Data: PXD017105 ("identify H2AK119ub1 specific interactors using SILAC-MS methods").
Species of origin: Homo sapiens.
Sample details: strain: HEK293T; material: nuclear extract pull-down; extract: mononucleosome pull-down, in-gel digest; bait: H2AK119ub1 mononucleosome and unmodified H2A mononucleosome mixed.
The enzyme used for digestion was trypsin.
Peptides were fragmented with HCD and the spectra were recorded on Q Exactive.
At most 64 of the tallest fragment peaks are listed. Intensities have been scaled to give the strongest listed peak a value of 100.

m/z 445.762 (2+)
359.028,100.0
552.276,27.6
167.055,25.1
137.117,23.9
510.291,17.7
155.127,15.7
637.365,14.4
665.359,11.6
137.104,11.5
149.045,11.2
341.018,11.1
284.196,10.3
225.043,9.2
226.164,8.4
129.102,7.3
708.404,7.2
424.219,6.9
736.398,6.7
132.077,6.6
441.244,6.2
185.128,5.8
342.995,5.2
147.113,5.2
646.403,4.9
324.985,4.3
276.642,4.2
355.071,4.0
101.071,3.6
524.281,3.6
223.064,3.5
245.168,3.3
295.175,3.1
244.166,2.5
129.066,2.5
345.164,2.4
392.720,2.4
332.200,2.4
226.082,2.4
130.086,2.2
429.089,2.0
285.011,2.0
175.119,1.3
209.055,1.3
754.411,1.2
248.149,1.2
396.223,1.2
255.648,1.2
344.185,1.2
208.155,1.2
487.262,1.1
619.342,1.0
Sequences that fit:
#1 R[Label:13C(6)15N(4)]QEQIAK[Label:13C(6)15N(2)] [near certain, 99%]
Modifications: a heavy SILAC label on R1 and a heavy SILAC label on K7
Share of listed intensity explained: 33%
Protein: Small ribosomal subunit protein eS6 (RPS6, P62753)
Precursor neutral mass: 889.509 Da
Assignments: 155.127 -> y1 | 226.164 -> y2 | 295.175 -> b2 | 424.219 -> b3 | 552.276 -> b4 | 276.642 -> b4^2 | 665.359 -> b5 | 736.398 -> b6 | 137.117 -> y1-H2O | 208.155 -> y2-H2O | 396.223 -> a3 | 524.281 -> a4 | 637.365 -> a5 | 708.404 -> a6 | 101.071 -> imm. Q